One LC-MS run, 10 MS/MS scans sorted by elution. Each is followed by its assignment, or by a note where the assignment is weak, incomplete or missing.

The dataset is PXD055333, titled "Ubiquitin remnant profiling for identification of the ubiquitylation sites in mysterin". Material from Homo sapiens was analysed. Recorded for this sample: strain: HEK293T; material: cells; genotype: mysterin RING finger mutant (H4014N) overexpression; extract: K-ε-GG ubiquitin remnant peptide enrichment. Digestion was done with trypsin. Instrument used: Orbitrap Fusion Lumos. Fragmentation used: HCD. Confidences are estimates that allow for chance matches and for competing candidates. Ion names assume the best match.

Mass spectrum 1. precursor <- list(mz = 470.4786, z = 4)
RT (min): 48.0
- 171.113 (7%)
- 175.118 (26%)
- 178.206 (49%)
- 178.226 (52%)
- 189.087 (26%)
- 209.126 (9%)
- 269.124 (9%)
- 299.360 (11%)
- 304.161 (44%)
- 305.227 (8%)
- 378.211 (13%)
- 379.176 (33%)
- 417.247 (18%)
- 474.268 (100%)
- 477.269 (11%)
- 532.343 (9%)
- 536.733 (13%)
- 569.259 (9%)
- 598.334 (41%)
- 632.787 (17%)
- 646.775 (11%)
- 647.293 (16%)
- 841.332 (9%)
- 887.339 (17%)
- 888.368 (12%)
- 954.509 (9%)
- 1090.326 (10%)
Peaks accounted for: [(175.12, "y1"), (304.16, "y2"), (417.25, "y3"), (209.13, "y3 2+"), (474.27, "y4"), (536.73, "b9 2+"), (646.78, "b11 2+"), (378.21, "a2")]
Call: K[GG]YGTC[Carbamidomethyl]PHGGYGLGLER (confidence 0.90)
Mods: a diglycine remnant of ubiquitin on K1 and carbamidomethylation on C5
Theoretical neutral mass: 1877.8843 Da
Bond coverage: 6 of 15
Protein match: Asparagine--tRNA ligase, cytoplasmic (NARS1, O43776)
Position in protein: 507-522
Organism: Homo sapiens
Residues the ladder does not order: K1-G9, Y10-G11

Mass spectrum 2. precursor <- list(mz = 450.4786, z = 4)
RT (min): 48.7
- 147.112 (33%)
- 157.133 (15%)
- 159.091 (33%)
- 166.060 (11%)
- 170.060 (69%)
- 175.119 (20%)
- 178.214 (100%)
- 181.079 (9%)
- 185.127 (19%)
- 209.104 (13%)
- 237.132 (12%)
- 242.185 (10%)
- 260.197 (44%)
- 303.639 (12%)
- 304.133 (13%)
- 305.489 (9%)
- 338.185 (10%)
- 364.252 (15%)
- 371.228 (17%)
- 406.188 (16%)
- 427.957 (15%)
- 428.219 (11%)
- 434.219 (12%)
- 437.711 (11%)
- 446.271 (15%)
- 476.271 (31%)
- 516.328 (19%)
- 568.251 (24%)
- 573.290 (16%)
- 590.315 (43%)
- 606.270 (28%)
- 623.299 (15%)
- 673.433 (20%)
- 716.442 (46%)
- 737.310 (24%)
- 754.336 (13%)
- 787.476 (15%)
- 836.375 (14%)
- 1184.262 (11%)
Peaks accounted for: [(147.11, "y1"), (260.20, "y2"), (476.27, "y4"), (590.32, "y5"), (623.30, "b5"), (754.34, "b6"), (242.19, "y2-H2O"), (371.23, "y3-H2O"), (573.29, "y5-NH3"), (159.09, "immonium W")]
Call: WVHAEMVNK[GG]NSELK (confidence 0.90)
Mods: a diglycine remnant of ubiquitin on K9
Theoretical neutral mass: 1797.8832 Da
Bond coverage: 6 of 13
Protein match: ATP-dependent DNA helicase Q1 (RECQL, P46063)
Position in protein: 172-185
Organism: Homo sapiens
Residues the ladder does not order: W1-E5, V7-K9, S11-E12

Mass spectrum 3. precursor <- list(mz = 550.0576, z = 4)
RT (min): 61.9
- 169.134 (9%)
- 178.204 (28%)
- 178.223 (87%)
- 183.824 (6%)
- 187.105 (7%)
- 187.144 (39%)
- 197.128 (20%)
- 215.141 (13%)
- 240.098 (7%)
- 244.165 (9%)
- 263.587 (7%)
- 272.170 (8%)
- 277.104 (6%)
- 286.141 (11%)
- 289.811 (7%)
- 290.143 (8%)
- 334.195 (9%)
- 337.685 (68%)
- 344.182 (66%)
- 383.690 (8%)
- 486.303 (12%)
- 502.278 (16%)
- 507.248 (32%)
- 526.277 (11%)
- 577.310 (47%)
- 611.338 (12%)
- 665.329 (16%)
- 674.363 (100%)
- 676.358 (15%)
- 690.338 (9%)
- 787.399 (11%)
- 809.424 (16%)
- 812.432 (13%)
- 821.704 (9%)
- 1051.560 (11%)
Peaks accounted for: [(272.17, "y2"), (577.31, "y5"), (674.36, "y6"), (337.69, "y6 2+"), (502.28, "y4-H2O"), (507.25, "y9-NH3 2+"), (334.20, "b6-NH3 2+")]
Call: LKNQVTQLK[GG]EQVPGFTPR (confidence 0.30); else LK[GG]NQVTQLKEQVPGFTPR (confidence 0.30)
The peaks do not settle the modification site.

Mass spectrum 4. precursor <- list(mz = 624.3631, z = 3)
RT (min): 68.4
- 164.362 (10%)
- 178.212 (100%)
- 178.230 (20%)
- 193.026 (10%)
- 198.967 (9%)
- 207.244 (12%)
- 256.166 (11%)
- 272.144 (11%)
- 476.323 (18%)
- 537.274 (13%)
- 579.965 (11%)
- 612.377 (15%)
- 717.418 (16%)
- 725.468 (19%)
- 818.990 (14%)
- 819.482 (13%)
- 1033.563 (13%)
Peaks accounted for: [(612.38, "y5"), (725.47, "y6"), (476.32, "y8 2+"), (818.99, "y13 2+")]
Call: FSK[GG]SQLDIIIHSLKK (confidence 0.90)
Mods: a diglycine remnant of ubiquitin on K3
Theoretical neutral mass: 1870.0676 Da
Bond coverage: 4 of 14
Protein match: X-ray repair cross-complementing protein 5 (XRCC5, P13010)
Position in protein: 142-156
Organism: Homo sapiens
Residues the ladder does not order: F1-S2, K3-D7, H11-K15

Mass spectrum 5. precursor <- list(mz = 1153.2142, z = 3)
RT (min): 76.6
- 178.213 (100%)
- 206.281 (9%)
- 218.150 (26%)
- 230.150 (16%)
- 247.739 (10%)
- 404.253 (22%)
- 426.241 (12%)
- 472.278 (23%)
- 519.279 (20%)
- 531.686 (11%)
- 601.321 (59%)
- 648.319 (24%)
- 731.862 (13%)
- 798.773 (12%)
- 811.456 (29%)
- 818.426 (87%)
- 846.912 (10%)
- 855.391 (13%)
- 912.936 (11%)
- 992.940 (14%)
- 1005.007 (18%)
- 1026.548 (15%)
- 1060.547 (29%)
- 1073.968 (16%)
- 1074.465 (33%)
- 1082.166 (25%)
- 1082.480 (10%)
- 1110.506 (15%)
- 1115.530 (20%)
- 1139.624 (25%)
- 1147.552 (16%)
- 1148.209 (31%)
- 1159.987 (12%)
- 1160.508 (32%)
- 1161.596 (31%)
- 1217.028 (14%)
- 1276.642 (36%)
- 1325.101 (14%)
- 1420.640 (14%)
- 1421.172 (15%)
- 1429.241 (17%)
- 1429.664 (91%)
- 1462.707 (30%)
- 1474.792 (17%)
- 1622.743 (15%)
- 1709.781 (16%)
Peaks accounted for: [(218.15, "y2"), (404.25, "y4"), (519.28, "y5"), (648.32, "y6"), (818.43, "y8"), (1060.55, "y9"), (1161.60, "y10"), (1276.64, "y11"), (1462.71, "y12"), (731.86, "y12 2+"), (1622.74, "y13"), (1709.78, "y14"), (855.39, "y14 2+"), (1073.97, "y17 2+"), (1159.99, "y19 2+"), (472.28, "b4"), (601.32, "b5"), (811.46, "b7"), (1026.55, "b9"), (1139.62, "b10"), (1474.79, "b13"), (1420.64, "y24-NH3 2+"), (1082.48, "b18-H2O 2+"), (1147.55, "p-NH3 3+"), (230.15, "TK internal"), (1074.47, "y17 2+ M+1")]
Call: LTKEEPLSQITAYC[Carbamidomethyl]NSC[Carbamidomethyl]WDTK[GG]GLEDSVAK (confidence 0.99)
Mods: carbamidomethylation on C14, carbamidomethylation on C17 and a diglycine remnant of ubiquitin on K21
Theoretical neutral mass: 3456.6177 Da
Bond coverage: 18 of 28
Protein match: E3 ubiquitin-protein ligase RNF213 (RNF213, Q63HN8)
Position in protein: 965-993
Organism: Homo sapiens
Residues the ladder does not order: L1-E4, P6-L7, S8-Q9, T11-A12, C14-N15, G22-L23, S26-V27, A28-K29

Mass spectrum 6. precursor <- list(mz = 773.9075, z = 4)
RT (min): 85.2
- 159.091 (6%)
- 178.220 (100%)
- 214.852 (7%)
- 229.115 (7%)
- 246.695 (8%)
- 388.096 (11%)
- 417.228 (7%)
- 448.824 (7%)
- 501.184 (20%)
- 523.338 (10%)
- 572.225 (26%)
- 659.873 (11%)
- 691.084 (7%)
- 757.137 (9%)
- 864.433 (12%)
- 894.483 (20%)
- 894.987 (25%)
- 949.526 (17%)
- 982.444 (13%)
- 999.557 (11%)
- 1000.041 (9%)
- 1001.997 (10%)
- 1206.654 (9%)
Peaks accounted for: [(894.48, "y14 2+"), (999.56, "y16 2+"), (982.44, "b11"), (894.99, "y14 2+ M+1")]
Call: M[Oxidation]HGGGPTVTAGLPLPK[GG]AYIQENLELVEK (confidence 0.55); else M[Oxidation]HGGGPTVTAGLPLPKAYIQENLELVEK[GG] (confidence 0.05)
The peaks do not settle the modification site.

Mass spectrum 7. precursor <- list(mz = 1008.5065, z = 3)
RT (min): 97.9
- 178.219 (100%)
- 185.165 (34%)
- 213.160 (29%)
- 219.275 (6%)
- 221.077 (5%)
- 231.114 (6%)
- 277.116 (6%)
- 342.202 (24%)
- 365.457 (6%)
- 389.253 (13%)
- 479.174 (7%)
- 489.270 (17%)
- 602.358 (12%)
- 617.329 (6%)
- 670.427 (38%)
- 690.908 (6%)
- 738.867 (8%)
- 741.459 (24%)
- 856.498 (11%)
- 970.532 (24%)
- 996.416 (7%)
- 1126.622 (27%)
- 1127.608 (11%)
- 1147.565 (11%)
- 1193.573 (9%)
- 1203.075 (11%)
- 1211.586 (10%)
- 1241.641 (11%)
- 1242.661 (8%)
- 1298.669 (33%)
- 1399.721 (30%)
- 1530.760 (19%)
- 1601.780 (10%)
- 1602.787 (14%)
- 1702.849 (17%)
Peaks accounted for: [(389.25, "y2"), (670.43, "y5"), (741.46, "y6"), (856.50, "y7"), (970.53, "y8"), (1126.62, "y10"), (1241.64, "y11"), (1298.67, "y12"), (1399.72, "y13"), (1530.76, "y14"), (1601.78, "y15"), (1702.85, "y16"), (1147.57, "y21 2+"), (1211.59, "y22 2+"), (213.16, "b2"), (342.20, "b3"), (489.27, "b4"), (602.36, "b5"), (1203.08, "y22-NH3 2+"), (185.17, "a2"), (277.12, "EF internal"), (1602.79, "y15 M+1")]
Call: IVEFLQSFDEITAMTGDGVNDAPALK[GG]K (confidence 0.99)
Mods: a diglycine remnant of ubiquitin on K26
Theoretical neutral mass: 3022.4958 Da
Bond coverage: 17 of 26
Protein match: Sarcoplasmic/endoplasmic reticulum calcium ATPase 2 (ATP2A2, P16615)
Position in protein: 686-712
Organism: Homo sapiens
Residues the ladder does not order: I1-V2, S7-I11, G18-V19, P23-L25, K26-K27

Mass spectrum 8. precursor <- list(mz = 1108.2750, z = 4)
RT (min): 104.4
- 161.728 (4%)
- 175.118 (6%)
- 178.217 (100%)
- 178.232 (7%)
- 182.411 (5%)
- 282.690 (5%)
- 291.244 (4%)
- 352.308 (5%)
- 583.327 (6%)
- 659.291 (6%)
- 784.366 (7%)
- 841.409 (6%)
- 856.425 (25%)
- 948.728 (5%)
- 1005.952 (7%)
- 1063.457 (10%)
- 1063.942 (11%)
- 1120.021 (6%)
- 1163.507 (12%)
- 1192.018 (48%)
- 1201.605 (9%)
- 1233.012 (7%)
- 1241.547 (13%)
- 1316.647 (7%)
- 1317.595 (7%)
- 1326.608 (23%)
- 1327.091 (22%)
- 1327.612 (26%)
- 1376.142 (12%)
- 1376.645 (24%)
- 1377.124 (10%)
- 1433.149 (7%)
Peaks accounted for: [(175.12, "y1"), (583.33, "y5"), (856.43, "y8"), (1201.61, "y11"), (1316.65, "y12"), (1005.95, "y18 2+"), (1063.46, "y19 2+"), (1163.51, "y21 2+"), (1192.02, "y22 2+"), (1241.55, "y23 2+"), (1326.61, "y25 2+"), (1376.14, "y26 2+"), (659.29, "b6"), (1317.60, "y25-H2O 2+"), (1376.65, "y26 2+ M+1")]
Call: ITDEEATK[GG]SSYLNIVGLVGSIDNDFC[Carbamidomethyl]GTDMTIGTDSALHR (confidence 0.90)
Mods: a diglycine remnant of ubiquitin on K8 and carbamidomethylation on C26
Theoretical neutral mass: 4429.0690 Da
Bond coverage: 13 of 39
Protein match: ATP-dependent 6-phosphofructokinase, muscle type (PFKM, P08237)
Position in protein: 145-184
Organism: Homo sapiens
Residues the ladder does not order: I1-A6, T7-I14, G16-L17, S20-I21, N23-T28, M30-I32, G33-D35, S36-H39

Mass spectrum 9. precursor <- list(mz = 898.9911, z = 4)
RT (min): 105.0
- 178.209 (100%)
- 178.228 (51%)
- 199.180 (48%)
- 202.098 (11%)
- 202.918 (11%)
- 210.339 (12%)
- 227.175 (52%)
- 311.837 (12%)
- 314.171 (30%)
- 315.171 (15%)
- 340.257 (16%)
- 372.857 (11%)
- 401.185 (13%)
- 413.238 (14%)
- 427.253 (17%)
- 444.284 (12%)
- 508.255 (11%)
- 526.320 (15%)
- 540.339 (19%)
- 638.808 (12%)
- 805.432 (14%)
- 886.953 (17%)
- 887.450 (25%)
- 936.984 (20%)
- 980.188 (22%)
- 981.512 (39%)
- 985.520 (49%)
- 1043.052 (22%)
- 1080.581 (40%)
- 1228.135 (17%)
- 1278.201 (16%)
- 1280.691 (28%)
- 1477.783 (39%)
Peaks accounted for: [(981.51, "y8"), (1080.58, "y9"), (1280.69, "y11"), (886.95, "y15 2+"), (1228.14, "y20 2+"), (1477.78, "y25 2+"), (985.52, "y25 3+"), (227.18, "b2"), (340.26, "b3"), (540.34, "b5"), (199.18, "a2"), (314.17, "LAE internal"), (401.19, "PTMA internal"), (413.24, "LAEV internal"), (427.25, "LLAE internal"), (887.45, "y15 2+ M+1")]
Call: ILLAEVPTMAVEK[GG]VLVYNNTSIVQDEILAHR (confidence 0.90)
Mods: a diglycine remnant of ubiquitin on K13
Theoretical neutral mass: 3591.9335 Da
Bond coverage: 9 of 30
Protein match: DNA-directed RNA polymerases I and III subunit RPAC1 (POLR1C, O15160)
Position in protein: 79-109
Organism: Homo sapiens
Residues the ladder does not order: A4-E5, P7-V11, E12-V16, Y17-T20, S21-I22, Q24-R31

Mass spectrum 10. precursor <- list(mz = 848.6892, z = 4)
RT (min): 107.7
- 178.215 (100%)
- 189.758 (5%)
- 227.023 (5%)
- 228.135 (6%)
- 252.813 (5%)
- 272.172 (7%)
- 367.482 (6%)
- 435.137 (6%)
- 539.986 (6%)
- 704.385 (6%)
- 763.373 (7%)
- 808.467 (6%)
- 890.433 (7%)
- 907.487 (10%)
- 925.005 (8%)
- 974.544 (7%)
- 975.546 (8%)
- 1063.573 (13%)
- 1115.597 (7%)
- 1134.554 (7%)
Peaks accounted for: [(907.49, "y7"), (1063.57, "y9"), (925.01, "y15 2+"), (1115.60, "y19 2+"), (763.37, "b14-H2O 2+")]
Call: KIWC[Carbamidomethyl]FGPDGTGPNILTDITK[GG]GVQYLNEIK (confidence 0.40); else K[GG]IWC[Carbamidomethyl]FGPDGTGPNILTDITKGVQYLNEIK (confidence 0.15)
The peaks do not settle the modification site.